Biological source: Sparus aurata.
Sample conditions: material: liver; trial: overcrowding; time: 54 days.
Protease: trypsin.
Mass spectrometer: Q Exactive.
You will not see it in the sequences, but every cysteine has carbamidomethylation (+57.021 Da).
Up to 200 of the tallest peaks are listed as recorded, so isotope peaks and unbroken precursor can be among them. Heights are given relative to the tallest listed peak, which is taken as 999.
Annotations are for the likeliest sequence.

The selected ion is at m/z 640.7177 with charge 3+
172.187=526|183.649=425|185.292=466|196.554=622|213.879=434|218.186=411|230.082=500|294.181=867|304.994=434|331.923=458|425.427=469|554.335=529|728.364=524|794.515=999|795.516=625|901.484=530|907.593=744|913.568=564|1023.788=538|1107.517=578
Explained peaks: y2 294.18; y4 554.34; b8 794.52; b8 13C 795.52; b9 907.59
Best candidate: KLGLVSPVILQSMFIFK, probability 0.90
PTMs: none
Molecular formula: C93H154N20O21S
Monoisotopic mass: 1919.1318 Da
Backbone bonds with an ion: 4 of 16
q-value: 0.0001
Protein's organism: Sparus aurata
Neutral mass: 1919.131 Da
Order taken from the database: K1-V8, L10-M13, F14-I15, F16-K17